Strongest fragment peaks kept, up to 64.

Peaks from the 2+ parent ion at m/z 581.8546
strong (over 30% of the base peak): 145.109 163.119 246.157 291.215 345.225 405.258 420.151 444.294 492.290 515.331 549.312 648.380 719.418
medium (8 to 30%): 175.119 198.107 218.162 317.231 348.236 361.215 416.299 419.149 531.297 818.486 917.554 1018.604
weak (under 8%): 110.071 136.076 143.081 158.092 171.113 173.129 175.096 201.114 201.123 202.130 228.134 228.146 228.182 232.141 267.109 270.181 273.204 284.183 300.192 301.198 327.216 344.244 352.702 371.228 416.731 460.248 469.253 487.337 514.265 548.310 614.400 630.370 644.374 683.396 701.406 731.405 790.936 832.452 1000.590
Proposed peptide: (+144.10)-TVVAVGSGGK(+144.10) - 0.99
Elemental formula: C45[13C]6H91N13[15N]2O15
Monoisotopic mass: 1161.6961 Da
Mass error: -1.3 ppm
Explained intensity: 68%
Bond coverage: 9 of 9
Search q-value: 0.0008
Measured neutral mass: 1161.695 Da
Cleavage: one end was not made by the enzyme
Residues the ladder does not order: none
Assignments: 549.312 (y5) | 345.225 (b2) | 719.418 (y7) | 246.157 (b1) | 444.294 (b3) | 648.380 (y6) | 515.331 (b4) | 405.258 (y3) | 492.290 (y4) | 291.215 (y1) | 145.109 (tag ion) | 818.486 (y8) | 218.162 (a1) | 348.236 (y2) | 416.299 (a3) | 317.231 (a2) | 917.554 (y9) | 531.297 (y5-H2O) | 327.216 (b2-H2O) | 614.400 (b5) | 701.406 (y7-H2O) | 171.113 (int(VA)) | 270.181 (int(VVA)) | 228.134 (int(AVG)) | 630.370 (y6-H2O) | 273.204 (y1-H2O) | 487.337 (a4)

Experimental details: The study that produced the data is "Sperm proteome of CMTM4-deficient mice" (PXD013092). The biological material was derived from Mus musculus. The sample: material: sperm; itraq mix: Cmtm4 knockout and wild type. Digestion enzyme: trypsin. Data acquired on Q Exactive.